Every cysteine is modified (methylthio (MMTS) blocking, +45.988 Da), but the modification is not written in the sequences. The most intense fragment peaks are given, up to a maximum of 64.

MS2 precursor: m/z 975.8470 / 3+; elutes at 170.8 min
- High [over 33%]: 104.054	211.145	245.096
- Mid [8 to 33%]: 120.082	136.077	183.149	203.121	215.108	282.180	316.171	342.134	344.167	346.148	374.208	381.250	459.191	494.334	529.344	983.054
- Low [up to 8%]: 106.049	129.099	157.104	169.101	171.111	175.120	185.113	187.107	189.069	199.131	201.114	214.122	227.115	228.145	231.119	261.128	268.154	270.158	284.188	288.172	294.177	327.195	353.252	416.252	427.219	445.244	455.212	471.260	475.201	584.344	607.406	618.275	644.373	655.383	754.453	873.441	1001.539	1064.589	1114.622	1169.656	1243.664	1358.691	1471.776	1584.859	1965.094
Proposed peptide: (ac)-AMVDEPLYPIAVLIDELKNDDIQLR (99%)
Modified residues: acetylation on the N-terminus
Molecular formula: C131H213N31O42S
Mass error: -0.5 ppm
Cleavages seen: 16 of 24
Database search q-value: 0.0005
Measured neutral mass: 2924.519 Da
Ions assigned: 104.054 = immonium M, 136.077 = immonium Y, 171.111 = int. AV, 175.120 = y_1, 183.149 = int. PL-28, 211.145 = int. PL, 245.096 = b_2, 282.180 = int. PIA, 316.171 = a_3, 344.167 = b_3, 374.208 = int. PLY, 381.250 = int. PIAV, 445.244 = int. YPIA, 455.212 = int. DEPL, 459.191 = b_4, 471.260 = int. PLYP, 494.334 = int. PIAVL, 529.344 = y_4, 584.344 = int. PLYPI, 644.373 = y_5, 655.383 = int. PLYPIA, 873.441 = y_7, 983.054 = y_17(2+), 1001.539 = y_8, 1064.589 = y_18(2+), 1114.622 = y_9, 1169.656 = y_20(2+), 1243.664 = y_10, 1358.691 = y_11, 1471.776 = y_12, 1584.859 = y_13, 1965.094 = y_17

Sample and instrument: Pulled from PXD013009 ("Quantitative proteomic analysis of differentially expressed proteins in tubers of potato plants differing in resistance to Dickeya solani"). The analysed material came from Solanum tuberosum. Recorded for this sample: material: tuber tissue. Enzyme used for proteolysis: trypsin. Spectrometer: Q Exactive.